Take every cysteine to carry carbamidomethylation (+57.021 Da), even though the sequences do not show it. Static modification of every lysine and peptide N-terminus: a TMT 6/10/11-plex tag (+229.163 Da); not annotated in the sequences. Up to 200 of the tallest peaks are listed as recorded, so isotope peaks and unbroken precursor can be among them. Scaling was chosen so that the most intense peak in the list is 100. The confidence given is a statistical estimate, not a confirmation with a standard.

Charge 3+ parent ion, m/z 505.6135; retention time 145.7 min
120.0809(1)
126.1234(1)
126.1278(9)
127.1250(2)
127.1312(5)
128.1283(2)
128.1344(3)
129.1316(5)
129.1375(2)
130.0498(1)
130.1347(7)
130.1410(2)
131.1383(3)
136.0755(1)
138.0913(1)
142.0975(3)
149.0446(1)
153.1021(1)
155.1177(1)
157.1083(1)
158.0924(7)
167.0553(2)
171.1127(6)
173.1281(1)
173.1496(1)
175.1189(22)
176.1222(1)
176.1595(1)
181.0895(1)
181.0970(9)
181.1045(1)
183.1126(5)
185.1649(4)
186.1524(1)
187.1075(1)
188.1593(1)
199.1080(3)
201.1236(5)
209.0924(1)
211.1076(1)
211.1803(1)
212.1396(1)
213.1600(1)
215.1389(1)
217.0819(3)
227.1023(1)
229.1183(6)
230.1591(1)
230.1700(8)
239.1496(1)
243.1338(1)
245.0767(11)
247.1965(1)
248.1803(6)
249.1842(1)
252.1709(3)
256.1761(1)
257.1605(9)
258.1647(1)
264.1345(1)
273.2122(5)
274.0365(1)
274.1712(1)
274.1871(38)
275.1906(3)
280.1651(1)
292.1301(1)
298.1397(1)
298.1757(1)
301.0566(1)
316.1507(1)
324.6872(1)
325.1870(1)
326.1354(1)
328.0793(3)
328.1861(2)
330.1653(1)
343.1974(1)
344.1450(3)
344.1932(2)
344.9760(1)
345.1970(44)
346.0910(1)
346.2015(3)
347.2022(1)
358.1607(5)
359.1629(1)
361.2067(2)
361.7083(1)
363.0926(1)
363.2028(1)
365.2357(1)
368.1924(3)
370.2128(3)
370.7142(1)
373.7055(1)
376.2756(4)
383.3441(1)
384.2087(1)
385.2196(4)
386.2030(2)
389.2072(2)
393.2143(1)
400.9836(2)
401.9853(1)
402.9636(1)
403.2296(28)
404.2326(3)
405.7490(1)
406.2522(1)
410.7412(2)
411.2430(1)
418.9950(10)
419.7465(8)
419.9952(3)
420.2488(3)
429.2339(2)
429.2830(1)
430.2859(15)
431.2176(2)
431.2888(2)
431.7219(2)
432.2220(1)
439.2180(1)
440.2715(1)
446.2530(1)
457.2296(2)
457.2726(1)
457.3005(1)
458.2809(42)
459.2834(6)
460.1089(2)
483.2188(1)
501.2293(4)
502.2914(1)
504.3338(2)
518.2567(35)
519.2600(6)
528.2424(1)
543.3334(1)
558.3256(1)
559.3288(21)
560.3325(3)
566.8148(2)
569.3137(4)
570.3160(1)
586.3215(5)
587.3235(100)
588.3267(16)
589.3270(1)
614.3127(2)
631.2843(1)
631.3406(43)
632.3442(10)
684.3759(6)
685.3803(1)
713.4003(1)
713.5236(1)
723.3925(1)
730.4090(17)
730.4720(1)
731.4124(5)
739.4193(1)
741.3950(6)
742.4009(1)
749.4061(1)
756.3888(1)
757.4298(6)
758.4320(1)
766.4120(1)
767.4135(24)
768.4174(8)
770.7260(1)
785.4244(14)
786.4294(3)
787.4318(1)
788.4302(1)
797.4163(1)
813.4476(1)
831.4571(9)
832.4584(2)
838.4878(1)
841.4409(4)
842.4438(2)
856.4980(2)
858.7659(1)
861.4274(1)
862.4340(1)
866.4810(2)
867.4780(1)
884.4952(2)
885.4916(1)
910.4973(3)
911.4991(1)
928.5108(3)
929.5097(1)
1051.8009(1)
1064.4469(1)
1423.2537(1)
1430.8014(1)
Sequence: DLEPTVIDEVR [0.99]
Mods: only the fixed ones | Chemical formula: C63[13C]4H112N15[15N]O23 | Error: -0.3 ppm | Intensity explained: 84% | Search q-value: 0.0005 | Precursor neutral mass: 1513.819 Da | Cleavage: one end was not made by the enzyme | Residues the ladder does not order: none
Marked peaks:
tag reporter	126.1234
tag reporter	126.1278
tag reporter	127.1250
tag reporter	127.1312
tag reporter	128.1283
tag reporter	128.1344
tag reporter	129.1316
tag reporter	129.1375
tag reporter	130.1347
tag reporter	130.1410
tag reporter	131.1383
y1-H2O	157.1083
y1-NH3	158.0924
int PT-CO	171.1127
int TV-CO	173.1281
y1	175.1189
y1+i	176.1222
int PT-H2O	181.0970
int TV-H2O	183.1126
int VI-CO	185.1649
int PT	199.1080
int TV	201.1236
int EP-H2O	209.0924
int VI	213.1600
int LE-CO	215.1389
int DE-CO	217.0819
int EP	227.1023
int ID	229.1183
whole tag	230.1700
int LE	243.1338
int DE	245.0767
y2-H2O	256.1761
y2-NH3	257.1605
y2-NH3+i	258.1647
y2	274.1871
y2+i	275.1906
int PTV-H2O	280.1651
int PTV	298.1757
int DEV-H2O	326.1354
int VID	328.1861
int DEV	344.1450
b1	345.1970
b1+i	346.2015
b1+2i	347.2022
int IDE	358.1607
int IDE+i	359.1629
y3-H2O	385.2196
y3-NH3	386.2030
y3	403.2296
y3+i	404.2326
int TVID	429.2339
a2	430.2859
a2+i	431.2888
b2-H2O	440.2715
int VIDE	457.2296
b2	458.2809
b2+i	459.2834
y4-NH3	501.2293
y4	518.2567
y4+i	519.2600
a3	559.3288
a3+i	560.3325
b3-H2O	569.3137
b3-H2O+i	570.3160
b3	587.3235
b3+i	588.3267
b3+2i	589.3270
y5-NH3	614.3127
y5	631.3406
y5+i	632.3442
b4	684.3759
b4+i	685.3803
y6	730.4090
y6+i	731.4124
a5	757.4298
a5+i	758.4320
b5-H2O	767.4135
b5-H2O+i	768.4174
b5	785.4244
b5+i	786.4294
b5+2i	787.4318
b5+3i	788.4302
y7-H2O	813.4476
y7	831.4571
y7+i	832.4584
a6	856.4980
b6-H2O	866.4810
b6-H2O+i	867.4780
b6	884.4952
b6+i	885.4916
y8-H2O	910.4973
y8-H2O+i	911.4991
y8	928.5108
y8+i	929.5097

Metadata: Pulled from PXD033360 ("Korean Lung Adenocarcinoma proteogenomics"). Sample from Homo sapiens. The digestion used trypsin. Instrument used: Q Exactive. Fragmentation used: HCD.